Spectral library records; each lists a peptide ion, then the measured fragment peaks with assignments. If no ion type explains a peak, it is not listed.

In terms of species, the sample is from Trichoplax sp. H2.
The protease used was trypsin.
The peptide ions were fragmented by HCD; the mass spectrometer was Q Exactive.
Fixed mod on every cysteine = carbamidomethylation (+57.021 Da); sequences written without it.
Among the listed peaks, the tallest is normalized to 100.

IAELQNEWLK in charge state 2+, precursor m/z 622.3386
86.097[100] <L/I immonium>
87.056[2] <N immonium>
101.071[5] <Q immonium>
102.055[9] <E immonium>
129.102[17] <y(1)-H2O>
130.086[7] <y(1)-NH3>
147.113[20] <y(1)>
157.133[35] <a(2)>
159.091[1] <W immonium>
173.092[2] <internal AE-CO>
185.128[28] <b(2)>
201.087[5] <internal AE>
215.138[11] <internal EL-CO>
225.123[1] <internal EL-H2O>
226.082[1] <internal NE-H2O>
242.149[2] <internal LQ>
243.109[2] <internal QN>
243.132[2] <internal EL>
244.091[2] <internal NE>
260.196[6] <y(2)>
314.170[16] <b(3)>
430.172[1] <internal NEW>
446.273[8] <y(3)>
543.256[1] <internal NEWL>
689.362[7] <y(5)>
799.411[2] <y(6)-H2O>
800.390[5] <y(6)-NH3>
817.417[7] <y(6)>
930.503[10] <y(7)>
1059.550[10] <y(8)>
Conf.: confident, 99%

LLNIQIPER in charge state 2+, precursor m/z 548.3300
84.045[4] <E-H2O immonium>
86.097[100] <L/I immonium>
87.056[7] <N immonium>
101.071[2] <Q immonium>
102.055[2] <E immonium>
158.092[1] <y(1)-NH3>
175.119[12] <y(1)>
199.180[33] <a(2)>
200.139[13] <internal LN-CO>
227.101[1] <internal PE>
227.175[18] <b(2)>
228.134[9] <internal LN>
242.150[6] <internal IQ>
341.218[15] <b(3)>
356.193[2] <internal NIQ>
384.187[4] <y(3)-NH3>
401.214[15] <y(3)>
514.301[10] <y(4)>
624.346[2] <y(5)-H2O>
642.356[24] <y(5)>
755.440[7] <y(6)>
852.448[2] <y(7)-NH3>
869.482[18] <y(7)>
982.571[1] <y(8)>
Conf.: confident, 99%

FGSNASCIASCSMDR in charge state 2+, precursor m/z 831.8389
120.081[60] <F immonium>
175.119[62] <y(1)>
177.102[10] <a(2)>
186.087[8] <internal NA>
202.082[13] <internal SN>
205.097[34] <b(2)>
273.120[6] <y(2)-NH3>
290.144[6] <y(2)>
292.127[9] <b(3)>
330.141[10] <internal GSNA>
361.151[12] <internal SCI>
388.162[6] <b(4)-H2O>
421.187[8] <y(3)>
432.187[35] <internal ASCI>
460.184[23] <b(5)-NH3>
477.207[10] <b(5)>
508.217[13] <y(4)>
564.242[10] <b(6)>
668.249[26] <y(5)>
755.279[64] <y(6)>
826.318[100] <y(7)>
939.403[29] <y(8)>
1099.430[28] <y(9)>
1186.461[87] <y(10)>
1257.497[30] <y(11)>
Conf.: confident, 99%